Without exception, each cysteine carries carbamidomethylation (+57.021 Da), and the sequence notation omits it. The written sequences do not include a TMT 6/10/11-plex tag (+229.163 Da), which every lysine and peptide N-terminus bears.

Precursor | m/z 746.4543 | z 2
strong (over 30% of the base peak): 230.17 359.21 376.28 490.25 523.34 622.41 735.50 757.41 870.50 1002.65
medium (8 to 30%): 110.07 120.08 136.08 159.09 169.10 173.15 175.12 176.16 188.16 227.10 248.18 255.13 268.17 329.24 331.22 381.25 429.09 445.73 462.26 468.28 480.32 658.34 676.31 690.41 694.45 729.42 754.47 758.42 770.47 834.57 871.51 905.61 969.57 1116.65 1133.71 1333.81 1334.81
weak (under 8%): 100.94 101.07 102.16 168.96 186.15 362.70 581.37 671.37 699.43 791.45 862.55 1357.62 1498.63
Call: EMPAVLVFK
Est. probability: 99%
Alternative assignments: none found
Modifications: only the fixed ones
Theoretical neutral mass: 1490.8937 Da
Precursor error: +0.3 ppm
Intensity explained: 66%
Order taken from the database: none
Peak assignments: 376.28 = y1, 523.34 = y2, 622.41 = y3, 735.50 = y4, 905.61 = y6, 1002.65 = y7, 359.21 = b1, 490.25 = b2, 658.34 = b4, 757.41 = b5, 870.50 = b6, 969.57 = b7, 331.22 = a1, 462.26 = a2, 729.42 = a5, 169.10 = int(PA), 268.17 = int(PAV), 381.25 = int(PAVL), 480.32 = int(PAVLV), 120.08 = imm F, 230.17 = intact tag

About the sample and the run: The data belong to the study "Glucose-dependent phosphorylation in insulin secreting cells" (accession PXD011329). Origin (species): Rattus norvegicus. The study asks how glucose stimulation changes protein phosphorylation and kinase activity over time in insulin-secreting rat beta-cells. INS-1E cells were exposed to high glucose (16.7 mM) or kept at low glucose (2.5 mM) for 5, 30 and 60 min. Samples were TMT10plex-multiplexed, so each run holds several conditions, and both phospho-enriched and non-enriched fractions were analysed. Protein cleavage by trypsin. The measurements were made on LTQ Orbitrap Elite.